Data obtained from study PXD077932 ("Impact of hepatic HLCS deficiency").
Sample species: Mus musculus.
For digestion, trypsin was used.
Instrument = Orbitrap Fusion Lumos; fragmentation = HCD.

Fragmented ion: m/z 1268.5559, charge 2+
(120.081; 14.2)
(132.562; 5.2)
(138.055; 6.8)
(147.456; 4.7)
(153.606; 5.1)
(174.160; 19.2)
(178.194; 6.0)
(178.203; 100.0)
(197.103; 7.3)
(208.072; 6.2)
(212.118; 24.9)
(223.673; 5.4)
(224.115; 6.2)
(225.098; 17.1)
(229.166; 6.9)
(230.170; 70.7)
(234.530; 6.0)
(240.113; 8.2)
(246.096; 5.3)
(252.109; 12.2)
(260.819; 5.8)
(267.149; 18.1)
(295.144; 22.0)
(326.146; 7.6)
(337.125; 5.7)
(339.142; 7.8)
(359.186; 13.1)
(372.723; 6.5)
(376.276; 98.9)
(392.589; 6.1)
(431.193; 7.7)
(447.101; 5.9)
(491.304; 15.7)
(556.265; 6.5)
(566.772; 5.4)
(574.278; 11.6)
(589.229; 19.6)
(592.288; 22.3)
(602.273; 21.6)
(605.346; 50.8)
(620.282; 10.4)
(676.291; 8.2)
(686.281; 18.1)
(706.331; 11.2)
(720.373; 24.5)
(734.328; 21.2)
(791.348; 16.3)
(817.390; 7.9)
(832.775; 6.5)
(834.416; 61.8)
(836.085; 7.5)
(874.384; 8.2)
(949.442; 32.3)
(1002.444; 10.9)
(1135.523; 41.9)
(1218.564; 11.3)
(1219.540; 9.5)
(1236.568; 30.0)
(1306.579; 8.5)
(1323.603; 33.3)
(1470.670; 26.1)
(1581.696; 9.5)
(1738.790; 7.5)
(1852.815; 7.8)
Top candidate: FFTSHNGM[Oxidation]QFSTWDNDNDK[TMT6plex]
Probability: 0.99
Calculated mass: 2535.0964 Da; Error: +0.3 ppm; Bonds covered: 14 of 18; Species: Mus musculus
Matched peaks: 120.08 Imm-F; 197.10 int(SH-CO); 224.12 int(HN-CO); 225.10 int(SH); 230.17 cleaved tag; 252.11 int(HN); 267.15 a2; 295.14 b2; 326.15 int(TSH); 339.14 int(SHN); 376.28 y1; 491.30 y2; 592.29 a5; 602.27 b5-H2O; 605.35 y3; 620.28 b5; 706.33 a6; 720.37 y4; 734.33 b6; 791.35 b7; 817.39 y5-NH3; 834.42 y5; 874.38 b8-CH4SO; 949.44 y6; 1002.44 b9-CH4SO; 1135.52 y7; 1218.56 y8-H2O; 1219.54 y8-NH3; 1236.57 y8; 1306.58 y9-NH3; 1323.60 y9; 1470.67 y10; 1581.70 y11-NH3; 1738.79 y13-CH4SO